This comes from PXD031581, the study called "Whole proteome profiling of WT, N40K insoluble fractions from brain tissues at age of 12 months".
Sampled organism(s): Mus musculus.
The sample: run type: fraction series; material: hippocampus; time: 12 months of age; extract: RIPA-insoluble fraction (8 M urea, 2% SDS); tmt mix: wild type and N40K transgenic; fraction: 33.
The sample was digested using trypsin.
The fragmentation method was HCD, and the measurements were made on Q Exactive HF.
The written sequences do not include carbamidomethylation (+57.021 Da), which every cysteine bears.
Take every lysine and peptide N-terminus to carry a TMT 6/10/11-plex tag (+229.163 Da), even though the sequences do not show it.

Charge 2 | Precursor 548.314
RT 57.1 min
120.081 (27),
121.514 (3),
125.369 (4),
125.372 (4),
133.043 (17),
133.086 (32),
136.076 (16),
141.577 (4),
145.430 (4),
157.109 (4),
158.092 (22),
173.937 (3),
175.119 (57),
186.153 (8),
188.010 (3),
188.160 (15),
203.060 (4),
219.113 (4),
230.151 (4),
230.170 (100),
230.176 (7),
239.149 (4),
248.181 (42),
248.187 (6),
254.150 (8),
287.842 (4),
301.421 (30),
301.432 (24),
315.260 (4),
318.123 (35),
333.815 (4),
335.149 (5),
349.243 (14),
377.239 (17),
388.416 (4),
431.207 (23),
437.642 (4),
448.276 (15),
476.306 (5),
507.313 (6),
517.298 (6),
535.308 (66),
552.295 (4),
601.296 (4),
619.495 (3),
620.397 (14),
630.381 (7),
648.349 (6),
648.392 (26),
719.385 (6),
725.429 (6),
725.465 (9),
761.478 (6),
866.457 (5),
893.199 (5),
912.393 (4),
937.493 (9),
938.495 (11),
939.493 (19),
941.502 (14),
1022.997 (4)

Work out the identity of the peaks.
y1 at 175.12, y2 at 335.15, y5 at 648.35, y6 at 719.39, b1 at 377.24, b2 at 448.28, b3 at 535.31, b4 at 648.39, b5 at 761.48, y1-H2O at 157.11, y1-NH3 at 158.09, y2-NH3 at 318.12, y3-NH3 at 431.21, b3-H2O at 517.30, b4-H2O at 630.38, a1 at 349.24, a3 at 507.31, a4 at 620.40, imm F at 120.08, imm C(cam) at 133.04, intact tag at 230.17

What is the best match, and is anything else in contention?
1. FASILCR, 99%

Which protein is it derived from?
Non-lysosomal glucosylceramidase (Gba2, Q69ZF3), residues 706 to 712.

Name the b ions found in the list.
b1, b2, b3, b4 and b5.

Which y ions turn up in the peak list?
y1, y2, y5 and y6.